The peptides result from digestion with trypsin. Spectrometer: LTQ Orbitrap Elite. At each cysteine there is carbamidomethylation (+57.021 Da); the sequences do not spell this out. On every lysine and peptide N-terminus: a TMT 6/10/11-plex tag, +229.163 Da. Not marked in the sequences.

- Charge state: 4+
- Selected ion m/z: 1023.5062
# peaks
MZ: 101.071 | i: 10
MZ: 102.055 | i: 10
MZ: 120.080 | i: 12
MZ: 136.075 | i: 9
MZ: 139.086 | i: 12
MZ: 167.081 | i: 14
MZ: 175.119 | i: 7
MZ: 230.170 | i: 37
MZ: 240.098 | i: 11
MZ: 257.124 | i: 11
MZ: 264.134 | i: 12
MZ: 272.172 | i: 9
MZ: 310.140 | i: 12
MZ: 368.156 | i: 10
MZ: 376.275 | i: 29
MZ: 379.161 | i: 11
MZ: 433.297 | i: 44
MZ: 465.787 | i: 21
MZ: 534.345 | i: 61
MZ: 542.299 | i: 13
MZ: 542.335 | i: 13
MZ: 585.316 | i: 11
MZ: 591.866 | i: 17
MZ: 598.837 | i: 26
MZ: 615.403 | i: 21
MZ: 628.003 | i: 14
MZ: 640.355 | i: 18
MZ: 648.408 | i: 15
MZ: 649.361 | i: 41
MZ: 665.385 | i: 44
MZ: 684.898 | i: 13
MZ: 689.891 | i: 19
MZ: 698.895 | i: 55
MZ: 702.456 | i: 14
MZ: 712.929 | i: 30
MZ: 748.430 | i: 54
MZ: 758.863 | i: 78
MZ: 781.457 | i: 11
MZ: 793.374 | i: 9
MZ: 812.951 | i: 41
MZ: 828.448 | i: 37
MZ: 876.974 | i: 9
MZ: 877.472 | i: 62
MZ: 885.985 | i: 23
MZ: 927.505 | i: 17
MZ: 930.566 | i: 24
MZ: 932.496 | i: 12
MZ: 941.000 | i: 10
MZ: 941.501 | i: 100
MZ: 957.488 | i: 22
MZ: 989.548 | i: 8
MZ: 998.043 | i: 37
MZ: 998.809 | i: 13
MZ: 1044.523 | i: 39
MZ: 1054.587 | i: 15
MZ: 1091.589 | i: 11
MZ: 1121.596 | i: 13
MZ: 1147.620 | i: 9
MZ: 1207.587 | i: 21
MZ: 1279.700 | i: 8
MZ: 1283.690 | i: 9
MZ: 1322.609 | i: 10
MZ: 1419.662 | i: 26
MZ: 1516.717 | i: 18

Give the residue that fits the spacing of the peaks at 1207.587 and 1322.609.
The match is aspartate (D): gap 115.022, residue mass 115.027.

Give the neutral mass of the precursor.
Neutral mass: 4089.996 Da; formula: (m/z − 1.00728) × 4.

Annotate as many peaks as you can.
y1 +K 376.275
y2 +G 433.297
y3 +T 534.345
y4 +M 665.385
y5 +Y 828.448
y6 +E 957.488
y7 +S 1044.523
y8 +Y 1207.587
y9 +D 1322.609
y10 +P 1419.662
y11 +P 1516.717
y11²⁺ 758.863
b2 +KD 702.456
b4 +ID 930.566
b4²⁺ 465.787
b6²⁺ +HE 598.837
b7²⁺ +T 649.361
b8²⁺ +V 698.895
b9²⁺ +V 748.430
b10²⁺ +E 812.951
b10³⁺ 542.299
b11²⁺ +E 877.472
b11³⁺ 585.316
b12²⁺ +Q 941.501
b12³⁺ 628.003
b13²⁺ +I 998.043
b14²⁺ +I 1054.587
b16²⁺ +GE 1147.620
y12-H3PO4²⁺ 793.374
b7-H2O 1279.700
b7-H2O²⁺ 640.355
b8-H2O²⁺ 689.891
b12-H2O²⁺ 932.496
int. PPD 310.140
int. HET 368.156
imm. Q 101.071
imm. E 102.055
imm. Y 136.075
tag ion 230.170

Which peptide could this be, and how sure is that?
KDIDHETVVEEQIIGENS(+79.97)PPDYSEYMTGK
Match probability: 99%

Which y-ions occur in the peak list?
y1, y2, y3, y4, y5, y6, y7, y8, y9, y10 and y11.